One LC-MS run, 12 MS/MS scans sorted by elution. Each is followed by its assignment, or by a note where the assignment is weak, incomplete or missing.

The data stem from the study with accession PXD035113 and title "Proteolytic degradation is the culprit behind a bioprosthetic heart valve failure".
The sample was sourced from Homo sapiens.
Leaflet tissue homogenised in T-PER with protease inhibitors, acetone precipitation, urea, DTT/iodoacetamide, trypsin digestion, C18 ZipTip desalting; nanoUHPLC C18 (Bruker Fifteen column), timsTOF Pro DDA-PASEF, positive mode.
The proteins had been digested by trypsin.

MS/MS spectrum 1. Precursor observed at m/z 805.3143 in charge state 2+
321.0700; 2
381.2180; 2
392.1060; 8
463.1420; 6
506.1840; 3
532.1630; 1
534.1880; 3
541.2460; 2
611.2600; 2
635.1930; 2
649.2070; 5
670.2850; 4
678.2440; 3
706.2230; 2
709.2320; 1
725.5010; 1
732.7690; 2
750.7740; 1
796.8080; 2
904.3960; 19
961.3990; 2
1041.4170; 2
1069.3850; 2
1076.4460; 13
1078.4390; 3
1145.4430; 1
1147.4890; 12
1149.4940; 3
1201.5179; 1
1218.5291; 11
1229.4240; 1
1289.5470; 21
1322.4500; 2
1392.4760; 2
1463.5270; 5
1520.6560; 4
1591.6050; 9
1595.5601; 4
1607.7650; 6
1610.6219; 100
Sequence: C(cam)C(cam)AAAD(cam)PHEC(cam)YAK (0.70)
Peak annotations: 381.2180 = y3; 541.2460 = y4; 670.2850 = y5; 904.3960 = y7; 1076.4460 = y8; 1147.4890 = y9; 1218.5291 = y10; 1289.5470 = y11; 321.0700 = b2; 392.1060 = b3; 463.1420 = b4; 534.1880 = b5; 706.2230 = b6; 1069.3850 = b9; 1229.4240 = b10; 1392.4760 = b11; 1463.5270 = b12; 1201.5179 = y10-NH3; 506.1840 = a5; 796.8080 = precursor-NH3++

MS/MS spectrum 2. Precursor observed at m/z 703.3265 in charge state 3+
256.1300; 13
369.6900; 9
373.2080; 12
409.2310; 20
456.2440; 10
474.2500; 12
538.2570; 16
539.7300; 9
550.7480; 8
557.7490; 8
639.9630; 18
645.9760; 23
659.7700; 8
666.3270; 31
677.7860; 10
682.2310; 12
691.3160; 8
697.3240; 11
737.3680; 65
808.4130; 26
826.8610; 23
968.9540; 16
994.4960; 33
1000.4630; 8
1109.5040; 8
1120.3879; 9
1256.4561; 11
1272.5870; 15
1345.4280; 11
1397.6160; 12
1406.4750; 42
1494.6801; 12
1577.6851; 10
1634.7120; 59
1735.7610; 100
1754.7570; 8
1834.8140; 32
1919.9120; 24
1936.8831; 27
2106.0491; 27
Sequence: ATTVTGT(-h2o)PC(cam)QDWAAQEPHR (0.45); alternatively ATTVT(-h2o)GTPC(cam)QDWAAQEPHR (0.40)
Peak annotations for the leading candidate: 409.2310 = y3; 666.3270 = y5; 737.3680 = y6; 808.4130 = y7; 994.4960 = y8; 1109.5040 = y9; 1397.6160 = y11; 1494.6801 = y12; 1577.6851 = y13; 1634.7120 = y14; 1735.7610 = y15; 1834.8140 = y16; 373.2080 = b4; 474.2500 = b5; 256.1300 = b3-H2O; 456.2440 = b5-H2O; 697.3240 = precursor-H2O+++

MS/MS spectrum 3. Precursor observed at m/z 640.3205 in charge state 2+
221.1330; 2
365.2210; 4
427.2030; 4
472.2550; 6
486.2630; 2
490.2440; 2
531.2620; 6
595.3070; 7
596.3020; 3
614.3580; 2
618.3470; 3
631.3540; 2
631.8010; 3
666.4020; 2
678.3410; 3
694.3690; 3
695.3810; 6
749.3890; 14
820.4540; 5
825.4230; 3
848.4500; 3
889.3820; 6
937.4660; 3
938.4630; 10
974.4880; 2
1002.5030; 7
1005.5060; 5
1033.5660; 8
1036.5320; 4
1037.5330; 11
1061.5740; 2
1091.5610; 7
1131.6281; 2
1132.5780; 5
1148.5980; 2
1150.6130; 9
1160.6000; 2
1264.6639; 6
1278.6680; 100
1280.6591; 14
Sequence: MGDKVASEALMK (0.99)
Peak annotations: 678.3410 = y6; 749.3890 = y7; 848.4500 = y8; 1091.5610 = y10; 1148.5980 = y11; 531.2620 = b5; 1002.5030 = b10; 631.8010 = precursor-NH3++

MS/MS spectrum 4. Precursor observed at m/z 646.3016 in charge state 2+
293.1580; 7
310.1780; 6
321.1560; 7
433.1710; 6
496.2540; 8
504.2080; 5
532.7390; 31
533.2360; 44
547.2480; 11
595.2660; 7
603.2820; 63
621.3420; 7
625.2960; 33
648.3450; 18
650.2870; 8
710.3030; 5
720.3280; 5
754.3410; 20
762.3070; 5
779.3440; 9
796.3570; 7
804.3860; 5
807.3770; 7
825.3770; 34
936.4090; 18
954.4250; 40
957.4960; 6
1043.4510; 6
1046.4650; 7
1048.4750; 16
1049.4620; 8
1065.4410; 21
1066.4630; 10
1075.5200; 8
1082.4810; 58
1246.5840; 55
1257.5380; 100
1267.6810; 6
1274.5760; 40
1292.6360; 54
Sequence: unassigned

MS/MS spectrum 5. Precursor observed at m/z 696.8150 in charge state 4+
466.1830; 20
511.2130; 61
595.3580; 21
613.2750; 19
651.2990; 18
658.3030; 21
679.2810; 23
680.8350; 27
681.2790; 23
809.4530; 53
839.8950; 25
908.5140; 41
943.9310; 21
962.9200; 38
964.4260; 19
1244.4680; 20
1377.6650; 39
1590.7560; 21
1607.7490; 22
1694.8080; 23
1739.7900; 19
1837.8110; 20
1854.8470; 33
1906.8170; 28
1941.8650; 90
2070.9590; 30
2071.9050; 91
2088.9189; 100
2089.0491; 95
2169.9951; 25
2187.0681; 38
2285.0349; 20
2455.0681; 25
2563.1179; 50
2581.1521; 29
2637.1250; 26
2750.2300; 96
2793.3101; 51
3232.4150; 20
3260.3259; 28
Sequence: unassigned

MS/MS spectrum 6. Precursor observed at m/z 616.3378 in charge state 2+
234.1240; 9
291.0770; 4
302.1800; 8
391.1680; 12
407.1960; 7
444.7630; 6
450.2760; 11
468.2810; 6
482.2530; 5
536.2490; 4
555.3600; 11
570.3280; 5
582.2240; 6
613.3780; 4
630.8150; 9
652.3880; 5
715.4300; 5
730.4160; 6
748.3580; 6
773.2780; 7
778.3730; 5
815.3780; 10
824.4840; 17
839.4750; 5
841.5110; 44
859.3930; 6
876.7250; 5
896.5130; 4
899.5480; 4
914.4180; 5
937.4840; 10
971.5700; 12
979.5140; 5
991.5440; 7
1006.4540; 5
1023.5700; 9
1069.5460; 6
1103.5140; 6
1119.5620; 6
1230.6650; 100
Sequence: (cam)-GFEPGVTNILK (0.35); alternatively GFE(cam)PGVTNILK (0.05)
Peak annotations for the leading candidate: 841.5110 = y8; 391.1680 = b3; 859.3930 = b8; 824.4840 = y8-NH3; 234.1240 = a2

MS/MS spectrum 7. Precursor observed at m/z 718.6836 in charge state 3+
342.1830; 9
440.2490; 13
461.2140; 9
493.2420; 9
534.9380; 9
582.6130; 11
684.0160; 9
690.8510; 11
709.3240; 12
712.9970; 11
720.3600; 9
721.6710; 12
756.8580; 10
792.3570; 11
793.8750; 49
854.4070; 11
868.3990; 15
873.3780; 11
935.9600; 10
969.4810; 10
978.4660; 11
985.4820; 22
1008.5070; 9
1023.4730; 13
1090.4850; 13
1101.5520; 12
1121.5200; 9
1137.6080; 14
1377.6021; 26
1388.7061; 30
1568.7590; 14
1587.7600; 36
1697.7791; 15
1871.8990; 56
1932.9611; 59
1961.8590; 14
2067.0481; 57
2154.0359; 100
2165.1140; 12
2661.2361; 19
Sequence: SPVGVQPILNEHT(-h2o)FC(cam)AGMSK (0.20); alternatively SPVGVQPILNE(-h2o)HTFC(cam)AGMSK (0.10)
Peak annotations for the leading candidate: 493.2420 = y5; 793.8750 = y14++; 985.4820 = y18++; 440.2490 = b5; 1697.7791 = y15-NH3; 2154.0359 = precursor

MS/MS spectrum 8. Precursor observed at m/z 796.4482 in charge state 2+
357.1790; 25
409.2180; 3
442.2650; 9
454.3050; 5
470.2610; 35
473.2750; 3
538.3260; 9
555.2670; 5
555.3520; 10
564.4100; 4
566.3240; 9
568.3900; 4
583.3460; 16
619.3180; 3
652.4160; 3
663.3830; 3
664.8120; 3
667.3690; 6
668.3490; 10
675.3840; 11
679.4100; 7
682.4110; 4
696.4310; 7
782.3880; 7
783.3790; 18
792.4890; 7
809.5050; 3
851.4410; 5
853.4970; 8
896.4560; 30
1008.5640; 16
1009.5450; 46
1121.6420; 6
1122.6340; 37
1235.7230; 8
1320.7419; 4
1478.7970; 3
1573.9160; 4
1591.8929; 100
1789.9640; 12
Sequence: LENLLLLDLQHN(deam)R (0.75); alternatively LENLLLLDLQ(deam)HNR (0.20)
Peak annotations for the leading candidate: 555.2670 = y4; 668.3490 = y5; 783.3790 = y6; 896.4560 = y7; 1009.5450 = y8; 1122.6340 = y9; 1235.7230 = y10; 675.3840 = y11++; 1478.7970 = y12; 357.1790 = b3; 470.2610 = b4; 583.3460 = b5; 696.4310 = b6; 809.5050 = b7; 566.3240 = b5-NH3; 679.4100 = b6-NH3; 792.4890 = b7-NH3; 442.2650 = a4; 555.3520 = a5; 1591.8929 = precursor; 454.3050 = int(NLLL)

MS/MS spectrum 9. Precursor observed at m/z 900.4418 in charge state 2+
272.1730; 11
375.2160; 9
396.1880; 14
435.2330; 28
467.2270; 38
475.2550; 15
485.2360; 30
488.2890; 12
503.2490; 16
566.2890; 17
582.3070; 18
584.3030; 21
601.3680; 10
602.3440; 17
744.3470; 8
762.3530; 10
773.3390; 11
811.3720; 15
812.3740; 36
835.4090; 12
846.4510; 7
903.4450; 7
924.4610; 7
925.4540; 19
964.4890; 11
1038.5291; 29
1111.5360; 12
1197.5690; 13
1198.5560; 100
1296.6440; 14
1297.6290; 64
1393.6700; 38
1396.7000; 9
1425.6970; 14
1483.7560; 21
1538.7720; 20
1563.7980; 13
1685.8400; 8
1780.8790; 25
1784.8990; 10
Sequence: NFVQLC(cam)LSAEPS(-h2o)EAPR (0.10); alternatively NFVQLC(cam)LS(-h2o)AEPSEAPR (0.10); alternatively NFVQLC(cam)LSAEPSE(-h2o)APR (0.10); alternatively NFVQLC(cam)LSAE(-h2o)PSEAPR (0.10)
Peak annotations for the leading candidate: 272.1730 = y2; 1038.5291 = y10; 1198.5560 = y11; 1538.7720 = y14; 1685.8400 = y15; 744.3470 = b6-H2O; 488.2890 = int(FVQL)

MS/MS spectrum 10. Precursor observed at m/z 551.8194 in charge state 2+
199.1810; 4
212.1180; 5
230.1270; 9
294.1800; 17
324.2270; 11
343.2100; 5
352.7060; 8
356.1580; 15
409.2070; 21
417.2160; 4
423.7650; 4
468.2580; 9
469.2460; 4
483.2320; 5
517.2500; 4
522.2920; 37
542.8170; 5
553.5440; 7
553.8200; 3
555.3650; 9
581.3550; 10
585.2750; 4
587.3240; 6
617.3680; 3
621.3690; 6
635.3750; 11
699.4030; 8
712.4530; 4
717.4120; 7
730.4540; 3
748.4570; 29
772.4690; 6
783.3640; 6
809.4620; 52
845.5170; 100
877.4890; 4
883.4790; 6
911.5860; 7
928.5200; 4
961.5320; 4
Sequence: no reliable match

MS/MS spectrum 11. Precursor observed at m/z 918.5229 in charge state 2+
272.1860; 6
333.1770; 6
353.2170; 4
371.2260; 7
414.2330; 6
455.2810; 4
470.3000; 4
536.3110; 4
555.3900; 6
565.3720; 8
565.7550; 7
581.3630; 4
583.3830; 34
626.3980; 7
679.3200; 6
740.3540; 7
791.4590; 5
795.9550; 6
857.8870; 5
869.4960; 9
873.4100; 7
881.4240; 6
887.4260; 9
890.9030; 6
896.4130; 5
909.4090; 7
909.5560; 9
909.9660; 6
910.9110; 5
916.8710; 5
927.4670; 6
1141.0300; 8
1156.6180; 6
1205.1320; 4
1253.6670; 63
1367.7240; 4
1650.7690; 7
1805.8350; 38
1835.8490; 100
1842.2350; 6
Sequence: VLEKLPGLVFLYME(cam)K (0.30)
Peak annotations: 333.1770 = y2; 740.3540 = y5; 887.4260 = y6; 1156.6180 = y9; 1253.6670 = y10; 470.3000 = b4; 583.3830 = b5; 565.3720 = b5-H2O; 555.3900 = a5

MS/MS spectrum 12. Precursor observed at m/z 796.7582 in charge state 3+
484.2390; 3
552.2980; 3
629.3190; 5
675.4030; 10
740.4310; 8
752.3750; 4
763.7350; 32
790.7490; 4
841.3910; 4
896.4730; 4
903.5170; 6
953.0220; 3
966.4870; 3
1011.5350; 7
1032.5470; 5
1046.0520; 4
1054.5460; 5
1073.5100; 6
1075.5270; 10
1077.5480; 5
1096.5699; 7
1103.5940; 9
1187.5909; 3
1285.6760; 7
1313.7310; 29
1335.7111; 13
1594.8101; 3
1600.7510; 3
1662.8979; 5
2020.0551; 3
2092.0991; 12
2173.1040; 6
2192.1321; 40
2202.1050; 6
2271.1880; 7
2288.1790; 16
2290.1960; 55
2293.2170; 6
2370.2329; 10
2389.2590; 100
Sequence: VPTADLEDVLPLAEDITNILSK with a sodium ion in place of a proton (+21.982 Da); the site is not settled (0.90)
Peak annotations: 675.4030 = y6; 903.5170 = y8; 1032.5470 = y9; 1103.5940 = y10; 552.2980 = y10++; 1313.7310 = y12; 1662.8979 = y15; 896.4730 = y16++; 953.0220 = y17++; 2020.0551 = y18; 1046.0520 = y19++; 2192.1321 = y20; 1096.5699 = y20++; 763.7350 = y21+++; 484.2390 = b5; 1075.5270 = b10; 1285.6760 = b12; 1600.7510 = b15; 2271.1880 = y21-H2O; 790.7490 = precursor-H2O+++